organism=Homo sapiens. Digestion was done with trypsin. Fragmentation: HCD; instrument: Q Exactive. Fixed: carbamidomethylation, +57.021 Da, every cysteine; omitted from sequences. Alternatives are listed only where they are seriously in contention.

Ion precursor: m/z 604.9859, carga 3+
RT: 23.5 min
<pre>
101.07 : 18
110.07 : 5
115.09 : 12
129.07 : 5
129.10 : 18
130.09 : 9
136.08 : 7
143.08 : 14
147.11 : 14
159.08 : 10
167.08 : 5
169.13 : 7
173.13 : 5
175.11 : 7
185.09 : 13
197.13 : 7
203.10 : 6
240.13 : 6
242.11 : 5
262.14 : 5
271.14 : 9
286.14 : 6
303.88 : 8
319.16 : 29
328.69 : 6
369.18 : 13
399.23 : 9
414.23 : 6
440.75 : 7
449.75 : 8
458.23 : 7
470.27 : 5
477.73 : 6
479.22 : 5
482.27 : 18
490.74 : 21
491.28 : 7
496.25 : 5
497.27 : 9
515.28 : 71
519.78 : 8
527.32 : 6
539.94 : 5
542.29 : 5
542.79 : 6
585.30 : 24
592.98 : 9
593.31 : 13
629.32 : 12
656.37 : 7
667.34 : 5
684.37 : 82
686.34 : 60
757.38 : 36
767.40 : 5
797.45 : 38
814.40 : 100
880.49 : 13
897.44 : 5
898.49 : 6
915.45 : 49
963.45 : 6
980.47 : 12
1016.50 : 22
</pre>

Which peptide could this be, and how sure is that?
AAQKADVLTTGAGNPVGDK, probability 99%

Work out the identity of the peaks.
147.11 → y1
262.14 → y2
319.16 → y3
515.28 → y5
629.32 → y6
686.34 → y7
757.38 → y8
814.40 → y9
915.45 → y10
458.23 → y10(2+)
1016.50 → y11
143.08 → b2
271.14 → b3
399.23 → b4
470.27 → b5
585.30 → b6
684.37 → b7
797.45 → b8
898.49 → b9
449.75 → b9(2+)
129.10 → y1-H2O
130.09 → y1-NH3
497.27 → y5-H2O
897.44 → y10-H2O
667.34 → b7-NH3
880.49 → b9-H2O
440.75 → b9-H2O(2+)
519.78 → b11-H2O(2+)
767.40 → b17-H2O(2+)
115.09 → a2
656.37 → a7
129.07 → internal-GA
159.08 → internal-TG
169.13 → internal-PV-CO
175.11 → internal-TT-CO
185.09 → internal-TT-H2O
197.13 → internal-PV
203.10 → internal-TT
286.14 → internal-ADV
369.18 → internal-PVGD
414.23 → internal-KADV
101.07 → immonium Q

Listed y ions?
y1, y2, y3, y5, y6, y7, y8, y9, y10 and y11.

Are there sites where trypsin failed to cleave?
Yes, 1; the enzyme did not cut after K4.

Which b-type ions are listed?
b2, b3, b4, b5, b6, b7, b8 and b9.